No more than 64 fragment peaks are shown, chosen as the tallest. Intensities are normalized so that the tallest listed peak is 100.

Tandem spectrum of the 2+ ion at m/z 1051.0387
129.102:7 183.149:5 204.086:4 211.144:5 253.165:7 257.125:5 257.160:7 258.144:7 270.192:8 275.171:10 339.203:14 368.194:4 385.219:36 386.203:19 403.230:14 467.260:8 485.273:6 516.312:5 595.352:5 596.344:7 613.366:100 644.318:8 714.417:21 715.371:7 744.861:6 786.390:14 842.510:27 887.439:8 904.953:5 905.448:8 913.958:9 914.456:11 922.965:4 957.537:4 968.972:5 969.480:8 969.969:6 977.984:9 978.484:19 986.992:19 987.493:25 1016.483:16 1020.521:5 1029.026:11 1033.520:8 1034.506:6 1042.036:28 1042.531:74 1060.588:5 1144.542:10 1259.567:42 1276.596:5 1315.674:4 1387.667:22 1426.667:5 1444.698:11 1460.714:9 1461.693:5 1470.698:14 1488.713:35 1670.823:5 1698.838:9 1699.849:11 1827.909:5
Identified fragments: 275.171 y2 +QK | 403.230 y3 +Q | 516.312 y4 +L | 613.366 y5 +P | 714.417 y6 +T | 842.510 y7 +K | 957.537 y8 +D | 1315.674 y11 +TEQ | 270.192 b2 +IR | 385.219 b3 +D | 644.318 b5 +QM | 786.390 b7 +AA | 887.439 b8 +T | 1016.483 b9 +E | 1144.542 b10 +Q | 1259.567 b11 +D | 1387.667 b12 +K | 1488.713 b13 +T | 744.861 b13^2 | 1698.838 b15 +PL | 913.958 b16^2 +Q | 977.984 b17^2 +Q | 129.102 y1-H2O | 257.160 y2-H2O | 258.144 y2-NH3 | 386.203 y3-NH3 | 596.344 y5-NH3 | 253.165 b2-NH3 | 368.194 b3-NH3 | 1470.698 b13-H2O | 904.953 b16-H2O^2 | 905.448 b16-NH3^2 | 968.972 b17-H2O^2 | 969.480 b17-NH3^2 | 1460.714 a13 | 1042.036 parent-H2O^2 | 1042.531 parent-NH3^2 | 183.149 internal PL-CO | 211.144 internal PL | 257.125 internal QQ | 339.203 internal PLQ | 467.260 internal PLQQ | 914.456 b16^2 iso1 | 978.484 b17^2 iso1 | 1699.849 b15 iso1
Proposed peptide: IRDQMAATEQDKTPLQQK (99%)
Molecular formula: C87H149N27O31S
Calculated mass: 2100.0634 Da
Error: -0.2 ppm
Explained intensity: 83%
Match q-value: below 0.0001
Protein's organism: Mus musculus
Order not fixed by the main ion series: I1-R2, Q4-M5

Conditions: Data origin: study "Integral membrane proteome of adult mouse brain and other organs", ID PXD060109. Origin (species): Mus musculus. Sample details: genotype: wild type; material: skeletal muscle; extract: integral membrane fraction (carbonate-extracted); time: adult. Cleaved with trypsin.